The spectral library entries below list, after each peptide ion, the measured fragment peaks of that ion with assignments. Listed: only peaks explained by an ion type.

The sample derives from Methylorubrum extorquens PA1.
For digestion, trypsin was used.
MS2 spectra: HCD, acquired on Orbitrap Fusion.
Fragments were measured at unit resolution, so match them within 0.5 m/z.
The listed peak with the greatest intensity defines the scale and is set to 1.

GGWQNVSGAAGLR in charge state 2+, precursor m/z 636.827
159.13=0.442 = Imm-W
175.21=0.089 = y1
301.12=0.163 = b3
345.22=0.052 = y3
412.10=0.045 = b4-NH3
416.28=0.099 = y4
526.23=0.117 = b5-NH3
544.36=0.253 = y6
631.38=1.000 = y7
632.32=0.203 = y7 isotope
642.33=0.052 = b6
730.45=0.231 = y8
844.59=0.404 = y9
845.54=0.143 = y9 isotope
955.55=0.092 = y10-NH3
972.68=0.065 = y10
973.62=0.044 = y10 isotope
Probability: 99%